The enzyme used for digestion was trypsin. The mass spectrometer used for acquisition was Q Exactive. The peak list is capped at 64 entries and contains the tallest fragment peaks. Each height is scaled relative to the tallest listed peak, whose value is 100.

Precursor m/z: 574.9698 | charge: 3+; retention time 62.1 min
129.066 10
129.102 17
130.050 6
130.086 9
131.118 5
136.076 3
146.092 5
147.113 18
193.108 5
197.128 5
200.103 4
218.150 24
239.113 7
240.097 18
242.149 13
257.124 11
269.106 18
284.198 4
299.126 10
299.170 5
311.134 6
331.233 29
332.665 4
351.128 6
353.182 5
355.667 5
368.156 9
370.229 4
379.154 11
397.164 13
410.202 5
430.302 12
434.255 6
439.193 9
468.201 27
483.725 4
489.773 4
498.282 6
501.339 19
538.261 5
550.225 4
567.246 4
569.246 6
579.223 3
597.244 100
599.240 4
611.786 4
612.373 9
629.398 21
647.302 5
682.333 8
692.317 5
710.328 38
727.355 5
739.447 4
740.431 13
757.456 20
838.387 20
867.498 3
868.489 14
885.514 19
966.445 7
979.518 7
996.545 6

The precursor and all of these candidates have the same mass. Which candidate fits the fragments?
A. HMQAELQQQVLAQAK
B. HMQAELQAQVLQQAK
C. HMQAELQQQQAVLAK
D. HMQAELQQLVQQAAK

C fits best.

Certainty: firm
Fragment assignments: 129.10 y1-H2O | 130.09 y1-NH3 | 147.11 y1 | 200.10 int QA | 218.15 y2 | 242.15 int LQ | 257.12 int QQ | 269.11 b2 | 284.20 int AVL | 299.13 b5(2+) | 299.17 int QAV | 331.23 y3 | 355.67 b6(2+) | 379.15 b3-H2O | 397.16 b3 | 430.30 y4 | 468.20 b4 | 483.73 b8(2+) | 501.34 y5 | 569.25 a5 | 597.24 b5 | 611.79 b10(2+) | 612.37 y6-NH3 | 629.40 y6 | 647.30 b11(2+) | 682.33 a6 | 692.32 b6-H2O | 710.33 b6 | 740.43 y7-NH3 | 757.46 y7 | 838.39 b7 | 868.49 y8-NH3 | 885.51 y8 | 966.45 b8 | 996.55 y9-NH3